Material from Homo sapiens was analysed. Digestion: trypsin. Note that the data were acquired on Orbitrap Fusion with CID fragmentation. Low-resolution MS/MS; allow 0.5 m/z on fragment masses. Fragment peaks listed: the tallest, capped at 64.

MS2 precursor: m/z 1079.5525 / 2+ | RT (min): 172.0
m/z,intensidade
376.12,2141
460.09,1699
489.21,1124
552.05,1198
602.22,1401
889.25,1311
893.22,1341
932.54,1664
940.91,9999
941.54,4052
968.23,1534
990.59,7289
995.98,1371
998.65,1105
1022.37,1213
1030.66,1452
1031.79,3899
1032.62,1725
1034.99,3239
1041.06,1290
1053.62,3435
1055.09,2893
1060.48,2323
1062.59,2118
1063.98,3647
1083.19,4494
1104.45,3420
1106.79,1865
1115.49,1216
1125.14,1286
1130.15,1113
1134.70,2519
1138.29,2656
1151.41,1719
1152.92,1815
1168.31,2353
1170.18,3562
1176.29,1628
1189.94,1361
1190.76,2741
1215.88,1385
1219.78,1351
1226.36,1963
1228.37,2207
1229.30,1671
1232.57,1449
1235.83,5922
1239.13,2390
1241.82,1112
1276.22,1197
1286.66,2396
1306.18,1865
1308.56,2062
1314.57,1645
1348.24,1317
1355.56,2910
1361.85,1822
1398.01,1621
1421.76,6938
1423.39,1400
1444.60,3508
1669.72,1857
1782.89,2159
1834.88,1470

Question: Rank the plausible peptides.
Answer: NYPNTFWMNPQYLIK[TMT6plex], probability 99%

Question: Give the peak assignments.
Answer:
mz,ion
376.12,y1
489.21,b4 or y2
602.22,y3
940.91,y13++
990.59,y6
1104.45,y7
1151.41,b9-NH3
1168.31,b9
1235.83,y8
1421.76,y9
1669.72,b13 or y11
1782.89,b14

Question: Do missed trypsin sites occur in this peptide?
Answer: None present.